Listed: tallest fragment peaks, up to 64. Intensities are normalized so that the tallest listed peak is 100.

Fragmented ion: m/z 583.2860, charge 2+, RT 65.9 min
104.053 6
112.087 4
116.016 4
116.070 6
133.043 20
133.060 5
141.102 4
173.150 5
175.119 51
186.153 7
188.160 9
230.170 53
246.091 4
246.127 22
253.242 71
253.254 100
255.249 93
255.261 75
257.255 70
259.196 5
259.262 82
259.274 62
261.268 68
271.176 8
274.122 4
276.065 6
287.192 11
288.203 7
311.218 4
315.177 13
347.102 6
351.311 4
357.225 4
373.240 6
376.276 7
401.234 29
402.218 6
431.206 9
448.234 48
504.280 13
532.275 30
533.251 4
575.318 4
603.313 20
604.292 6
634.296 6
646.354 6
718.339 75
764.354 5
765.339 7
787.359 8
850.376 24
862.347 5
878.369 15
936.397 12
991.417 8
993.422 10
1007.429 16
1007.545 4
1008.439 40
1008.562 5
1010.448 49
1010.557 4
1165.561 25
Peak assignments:
y1 175.119
y2 288.203
y3 448.234
y5 634.296
y6 765.339
b1 287.192
b2 401.234
b3 532.275
b4 603.313
b5 718.339
b6 878.369
y2-NH3 271.176
y3-NH3 431.206
y7-NH3 862.347
a1 259.196
a2 373.240
a3 504.280
a4 575.318
a6 850.376
prec 1165.561
int AN[Deamidated]C[Carbamidomethyl] 347.102
imm M 104.053
imm R-NH3 112.087
imm C(cam) 133.043
cleaved tag 230.170
Best match: [TMT6plex]-GNMAN[Deamidated]C[Carbamidomethyl]IR 0.99
Modified residues: a TMT 6/10/11-plex tag on the N-terminus, deamidation on N5 and carbamidomethylation on C6 | Formula: C43[13C]4H81N14[15N]O15S2 | Calculated mass: 1164.5583 Da | Bond coverage: 7 of 7 | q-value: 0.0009 | Neutral mass: 1164.557 Da | Stretches of unproven order: none

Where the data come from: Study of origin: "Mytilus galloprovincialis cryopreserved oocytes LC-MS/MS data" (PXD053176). Sampled organism(s): Mytilus galloprovincialis. Sample details: material: oocytes; multiplexed conditions: seawater control, DMSO 1.5 M, ethylene glycol 1.5 M, each cryoprotectant with flash freezing or monitored slow freezing; fraction: 3. Proteolysis: trypsin. Mass spectrometer used: LTQ Orbitrap Elite.